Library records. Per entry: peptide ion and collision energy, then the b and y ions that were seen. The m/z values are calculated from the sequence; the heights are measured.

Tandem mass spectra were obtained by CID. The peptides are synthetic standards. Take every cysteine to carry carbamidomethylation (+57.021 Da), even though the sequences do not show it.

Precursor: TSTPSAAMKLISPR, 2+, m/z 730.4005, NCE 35
m/z 272.172 intensidad 6 "y2"; m/z 290.135 intensidad 2 "b3"; m/z 359.204 intensidad 14 "y3"; m/z 387.187 intensidad 1 "b4"; m/z 438.218 intensidad 2 "b9^2+"; m/z 458.276 intensidad 10 "y8^2+"
m/z 472.288 intensidad 11 "y4"; m/z 474.219 intensidad 4 "b5"; m/z 537.310 intensidad 7 "y10^2+"; m/z 545.257 intensidad 3 "b6"; m/z 551.302 intensidad 7 "b11^2+"; m/z 585.837 intensidad 100 "y11^2+"
m/z 616.294 intensidad 9 "b7"; m/z 636.361 intensidad 28 "y12^2+"; m/z 643.345 intensidad 10 "b13^2+"; m/z 679.877 intensidad 9 "y13^2+"; m/z 713.467 intensidad 58 "y6"; m/z 747.334 intensidad 7 "b8"
m/z 844.507 intensidad 21 "y7"; m/z 875.429 intensidad 5 "b9"; m/z 915.544 intensidad 17 "y8"; m/z 986.582 intensidad 14 "y9"; m/z 988.513 intensidad 7 "b10"; m/z 1073.614 intensidad 8 "y10"
m/z 1101.597 intensidad 13 "b11"; m/z 1170.666 intensidad 25 "y11"; m/z 1188.629 intensidad 8 "b12"; m/z 1271.714 intensidad 2 "y12"; m/z 1285.682 intensidad 6 "b13"

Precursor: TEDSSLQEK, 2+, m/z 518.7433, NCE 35
m/z 147.113 intensidad 2 "y1"; m/z 231.098 intensidad 34 "b2"; m/z 259.153 intensidad 3 "y4^2+"; m/z 276.155 intensidad 11 "y2"; m/z 346.124 intensidad 23 "b3"; m/z 346.185 intensidad 23 "y6^2+"
m/z 403.698 intensidad 4 "y7^2+"; m/z 404.214 intensidad 14 "y3"; m/z 604.330 intensidad 16 "y5"; m/z 633.273 intensidad 6 "b6"; m/z 691.362 intensidad 31 "y6"; m/z 761.331 intensidad 8 "b7"
m/z 806.389 intensidad 100 "y7"; m/z 890.374 intensidad 20 "b8"; m/z 935.432 intensidad 1 "y8"

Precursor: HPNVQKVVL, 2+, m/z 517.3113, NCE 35
m/z 224.619 intensidad 1 "b4^2+"; m/z 229.670 intensidad 1 "y4^2+"; m/z 231.170 intensidad 13 "y2"; m/z 235.119 intensidad 32 "b2"; m/z 293.700 intensidad 1 "y5^2+"; m/z 330.239 intensidad 2 "y3"
m/z 343.234 intensidad 1 "y6^2+"; m/z 349.162 intensidad 1 "b3"; m/z 352.696 intensidad 1 "b6^2+"; m/z 400.255 intensidad 1 "y7^2+"; m/z 402.230 intensidad 32 "b7^2+"; m/z 448.782 intensidad 68 "y8^2+"
m/z 451.764 intensidad 100 "b8^2+"; m/z 458.334 intensidad 4 "y4"; m/z 576.289 intensidad 15 "b5"; m/z 586.392 intensidad 2 "y5"; m/z 685.461 intensidad 4 "y6"; m/z 704.384 intensidad 10 "b6"
m/z 799.504 intensidad 27 "y7"; m/z 803.452 intensidad 7 "b7"; m/z 896.556 intensidad 13 "y8"

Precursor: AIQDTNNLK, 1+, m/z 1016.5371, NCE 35
m/z 313.187 intensidad 6 "b3"; m/z 374.240 intensidad 12 "y3"; m/z 428.214 intensidad 10 "b4"; m/z 488.283 intensidad 23 "y4"; m/z 529.262 intensidad 10 "b5"; m/z 589.330 intensidad 100 "y5"
m/z 643.305 intensidad 9 "b6"; m/z 704.357 intensidad 48 "y6"; m/z 757.348 intensidad 35 "b7"; m/z 832.416 intensidad 35 "y7"; m/z 870.432 intensidad 74 "b8"; m/z 945.500 intensidad 3 "y8"

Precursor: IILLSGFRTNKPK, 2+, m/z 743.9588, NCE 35
m/z 227.175 intensidad 16 "b2"; m/z 244.166 intensidad 25 "y2"; m/z 340.259 intensidad 20 "b3"; m/z 372.230 intensidad 3 "y6^2+"; m/z 372.261 intensidad 3 "y3"; m/z 453.344 intensidad 5 "b4"
m/z 474.275 intensidad 2 "y8^2+"; m/z 486.303 intensidad 4 "y4"; m/z 501.311 intensidad 4 "b9^2+"; m/z 517.791 intensidad 6 "y9^2+"; m/z 540.376 intensidad 4 "b5"; m/z 558.332 intensidad 4 "b10^2+"
m/z 574.333 intensidad 13 "y10^2+"; m/z 587.351 intensidad 11 "y5"; m/z 597.397 intensidad 12 "b6"; m/z 622.380 intensidad 15 "b11^2+"; m/z 630.875 intensidad 33 "y11^2+"; m/z 670.906 intensidad 15 "b12^2+"
m/z 687.417 intensidad 16 "y12^2+"; m/z 744.465 intensidad 1 "b7"; m/z 890.521 intensidad 6 "y7"; m/z 900.567 intensidad 8 "b8"; m/z 947.542 intensidad 24 "y8"; m/z 1001.614 intensidad 7 "b9"
m/z 1034.574 intensidad 46 "y9"; m/z 1115.657 intensidad 11 "b10"; m/z 1147.658 intensidad 16 "y10"; m/z 1243.752 intensidad 100 "b11"; m/z 1260.742 intensidad 13 "y11"; m/z 1340.805 intensidad 1 "b12"

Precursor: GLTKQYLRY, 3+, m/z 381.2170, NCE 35
m/z 171.113 intensidad 7 "b2"; m/z 182.081 intensidad 2 "y1"; m/z 200.631 intensidad 1 "b4^2+"; m/z 226.137 intensidad 1 "y3^2+"; m/z 264.661 intensidad 1 "b5^2+"; m/z 272.160 intensidad 1 "b3"
m/z 307.668 intensidad 3 "y4^2+"; m/z 338.182 intensidad 8 "y2"; m/z 346.192 intensidad 1 "b6^2+"; m/z 371.698 intensidad 1 "y5^2+"; m/z 400.255 intensidad 1 "b4"; m/z 402.734 intensidad 1 "b7^2+"
m/z 435.745 intensidad 3 "y6^2+"; m/z 451.266 intensidad 10 "y3"; m/z 480.785 intensidad 2 "b8^2+"; m/z 486.269 intensidad 100 "y7^2+"; m/z 528.314 intensidad 1 "b5"; m/z 542.811 intensidad 1 "y8^2+"
m/z 614.330 intensidad 5 "y4"; m/z 691.377 intensidad 1 "b6"; m/z 742.388 intensidad 1 "y5"; m/z 870.483 intensidad 1 "y6"; m/z 971.531 intensidad 1 "y7"

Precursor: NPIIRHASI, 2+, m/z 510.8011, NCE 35
m/z 212.103 intensidad 8 "b2"; m/z 214.119 intensidad 1 "y4^2+"; m/z 219.134 intensidad 6 "y2"; m/z 290.171 intensidad 3 "y3"; m/z 292.169 intensidad 2 "y5^2+"; m/z 325.187 intensidad 28 "b3"
m/z 348.711 intensidad 2 "y6^2+"; m/z 366.219 intensidad 18 "b6^2+"; m/z 401.738 intensidad 60 "b7^2+"; m/z 405.253 intensidad 26 "y7^2+"; m/z 427.230 intensidad 12 "y4"; m/z 438.271 intensidad 8 "b4"
m/z 445.254 intensidad 64 "b8^2+"; m/z 453.780 intensidad 100 "y8^2+"; m/z 583.331 intensidad 31 "y5"; m/z 594.372 intensidad 12 "b5"; m/z 696.415 intensidad 61 "y6"; m/z 731.431 intensidad 13 "b6"
m/z 802.468 intensidad 9 "b7"; m/z 809.499 intensidad 16 "y7"; m/z 889.500 intensidad 1 "b8"; m/z 906.552 intensidad 1 "y8"